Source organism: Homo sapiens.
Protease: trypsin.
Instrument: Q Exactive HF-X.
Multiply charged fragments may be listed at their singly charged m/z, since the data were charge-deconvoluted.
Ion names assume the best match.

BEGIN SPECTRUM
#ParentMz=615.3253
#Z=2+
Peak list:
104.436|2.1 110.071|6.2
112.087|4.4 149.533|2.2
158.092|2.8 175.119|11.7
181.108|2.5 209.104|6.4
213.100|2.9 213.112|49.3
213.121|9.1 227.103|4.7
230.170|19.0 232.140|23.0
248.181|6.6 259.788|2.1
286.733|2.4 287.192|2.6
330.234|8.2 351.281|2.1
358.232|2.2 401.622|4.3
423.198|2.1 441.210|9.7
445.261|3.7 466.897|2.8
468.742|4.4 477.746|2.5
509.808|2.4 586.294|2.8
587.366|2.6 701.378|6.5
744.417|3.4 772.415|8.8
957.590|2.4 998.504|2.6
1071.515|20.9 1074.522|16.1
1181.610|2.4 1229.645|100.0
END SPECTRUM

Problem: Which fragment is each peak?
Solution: 175.119 is y1 +R; 232.140 is y2 +G; 586.294 is y6; 287.192 is b1 +[+229.1629]-G; 358.232 is b2 +A; 445.261 is b3 +S; 701.378 is b6 +QAG; 772.415 is b7 +A; 998.504 is b9 +PQ[+0.9840]; 158.092 is y1-NH3; 441.210 is y4-NH3; 330.234 is a2; 744.417 is a7; 1229.645 is p; 112.087 is Imm-R-NH3; 230.170 is intact tag

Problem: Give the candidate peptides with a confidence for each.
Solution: [+229.1629]-GASQAGAPQ[+0.9840]GR (95%)

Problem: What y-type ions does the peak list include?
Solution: y1, y2 and y6.

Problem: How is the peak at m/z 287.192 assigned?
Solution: The ion observed at m/z 287.192 is b1. It represents the first residue (G), charge 1+.

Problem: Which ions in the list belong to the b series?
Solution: b1, b2, b3, b6, b7 and b9.

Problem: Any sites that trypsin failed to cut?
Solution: Count: 0.